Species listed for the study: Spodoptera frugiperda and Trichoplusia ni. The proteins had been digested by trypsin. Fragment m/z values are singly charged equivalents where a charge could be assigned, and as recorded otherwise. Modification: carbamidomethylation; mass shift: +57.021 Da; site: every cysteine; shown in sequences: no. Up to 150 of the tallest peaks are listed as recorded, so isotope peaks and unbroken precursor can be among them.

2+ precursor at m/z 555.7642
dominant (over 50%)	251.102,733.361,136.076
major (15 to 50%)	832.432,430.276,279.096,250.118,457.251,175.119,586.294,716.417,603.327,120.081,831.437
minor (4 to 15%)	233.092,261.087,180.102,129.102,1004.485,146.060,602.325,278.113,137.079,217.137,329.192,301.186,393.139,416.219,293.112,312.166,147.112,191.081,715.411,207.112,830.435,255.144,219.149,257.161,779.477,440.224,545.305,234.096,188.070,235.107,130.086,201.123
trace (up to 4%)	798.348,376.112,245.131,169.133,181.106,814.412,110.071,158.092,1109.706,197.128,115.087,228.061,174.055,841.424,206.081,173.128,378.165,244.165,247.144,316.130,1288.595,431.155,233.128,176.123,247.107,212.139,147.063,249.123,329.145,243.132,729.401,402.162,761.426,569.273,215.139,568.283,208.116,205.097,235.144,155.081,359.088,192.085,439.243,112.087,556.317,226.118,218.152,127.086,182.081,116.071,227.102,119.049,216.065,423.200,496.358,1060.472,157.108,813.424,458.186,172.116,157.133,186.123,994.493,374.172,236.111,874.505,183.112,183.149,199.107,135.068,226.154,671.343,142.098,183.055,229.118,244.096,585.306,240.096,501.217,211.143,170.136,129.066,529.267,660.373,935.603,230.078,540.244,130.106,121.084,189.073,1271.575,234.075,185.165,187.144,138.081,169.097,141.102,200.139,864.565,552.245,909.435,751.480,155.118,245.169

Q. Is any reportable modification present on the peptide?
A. No reportable modification.

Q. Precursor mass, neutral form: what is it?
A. The calculation (m/z − 1.00728) × 2 returns 1109.514 Da.

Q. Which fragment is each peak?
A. a2 at 251.102; y6 at 733.361; imm Y at 136.076; y7 at 832.432; b2 at 279.096; y4 at 457.251; y1 at 175.119; y5 at 586.294; imm F at 120.081; b2-H2O at 261.087; imm Y+i at 137.079; y3 at 329.192; y3-NH3 at 312.166; y2-NH3 at 255.144; int. VF-CO at 219.149; y4-NH3 at 440.224; y7-H2O at 814.412; y1-NH3 at 158.092; b3 at 378.165; int. VF at 247.144; y1+i at 176.123; y5-H2O at 568.283; int. GP at 155.081; y4-H2O at 439.243; imm R-NH3 at 112.087; int. GP-CO at 127.086; y1-H2O at 157.108; imm F+i at 121.084; imm Y+2i at 138.081

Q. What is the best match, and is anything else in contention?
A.
* DYVFEQGPR - 0.99

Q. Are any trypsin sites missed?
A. None.

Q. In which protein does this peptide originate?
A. Protoporphyrinogen oxidase (LOC118268471, A0A2H1WFD0, Spodoptera frugiperda), residues 51 to 59.

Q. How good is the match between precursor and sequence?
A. Calc. m/z 555.7644, error -0.3 ppm.